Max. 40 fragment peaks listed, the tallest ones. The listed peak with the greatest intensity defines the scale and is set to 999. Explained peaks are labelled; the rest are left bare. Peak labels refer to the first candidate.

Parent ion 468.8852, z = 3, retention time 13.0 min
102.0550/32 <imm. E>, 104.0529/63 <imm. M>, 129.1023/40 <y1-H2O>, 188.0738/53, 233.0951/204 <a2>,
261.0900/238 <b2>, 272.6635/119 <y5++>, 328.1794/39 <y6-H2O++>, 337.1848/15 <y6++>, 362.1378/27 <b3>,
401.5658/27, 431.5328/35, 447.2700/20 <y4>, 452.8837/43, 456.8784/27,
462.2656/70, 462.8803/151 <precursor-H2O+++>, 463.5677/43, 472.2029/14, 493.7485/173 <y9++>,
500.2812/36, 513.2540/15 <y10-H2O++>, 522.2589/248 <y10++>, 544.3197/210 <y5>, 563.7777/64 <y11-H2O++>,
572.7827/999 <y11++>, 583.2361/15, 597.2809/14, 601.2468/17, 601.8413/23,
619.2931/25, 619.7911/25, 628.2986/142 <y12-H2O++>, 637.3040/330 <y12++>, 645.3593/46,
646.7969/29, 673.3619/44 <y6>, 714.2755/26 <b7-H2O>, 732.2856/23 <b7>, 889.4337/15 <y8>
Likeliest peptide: METGPSEEPSGRK (near certain, 99%)
Elemental formula: C56H93N17O23S | Calculated monoisotopic mass: 1403.6351 Da | Bonds covered: 8 of 12

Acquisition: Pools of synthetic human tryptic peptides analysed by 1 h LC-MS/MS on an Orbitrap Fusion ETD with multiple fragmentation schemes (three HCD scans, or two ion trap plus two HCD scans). Recorded for this sample: run type: standard. Fragmentation type: HCD. The sample consists of synthetic peptides.